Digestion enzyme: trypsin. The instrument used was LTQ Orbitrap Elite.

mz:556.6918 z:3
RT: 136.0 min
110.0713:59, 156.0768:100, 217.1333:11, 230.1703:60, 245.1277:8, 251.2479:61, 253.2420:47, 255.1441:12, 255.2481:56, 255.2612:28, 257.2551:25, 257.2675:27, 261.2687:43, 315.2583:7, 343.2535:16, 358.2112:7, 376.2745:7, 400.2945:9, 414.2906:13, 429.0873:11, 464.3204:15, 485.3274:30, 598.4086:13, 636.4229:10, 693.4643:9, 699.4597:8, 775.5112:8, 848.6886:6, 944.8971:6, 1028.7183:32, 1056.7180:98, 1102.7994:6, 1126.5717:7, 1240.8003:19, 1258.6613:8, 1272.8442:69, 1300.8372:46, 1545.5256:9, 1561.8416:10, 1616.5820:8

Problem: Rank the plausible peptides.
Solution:
1. (tmt)-LAALTK(tmt)PFLVH (0.99)

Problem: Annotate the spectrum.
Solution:
- 156.0768: y1 +H
- 255.1441: y2 +V
- 343.2535: b1 +(tmt)-L
- 414.2906: b2 +A
- 485.3274: b3 +A
- 598.4086: b4 +L
- 699.4597: b5 +T
- 1056.7180: b6 +K(tmt)
- 1300.8372: b8 +PF
- 315.2583: a1
- 1028.7183: a6
- 1272.8442: a8
- 358.2112: PFL internal
- 110.0713: immonium H
- 230.1703: intact tag

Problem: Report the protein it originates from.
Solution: Microsomal triglyceride transfer protein (A0A3Q2CVG4), residues 119 to 129.

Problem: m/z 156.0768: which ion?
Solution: m/z: 156.0768 | Ion: y1 | Description: the last residue (H), charge 1+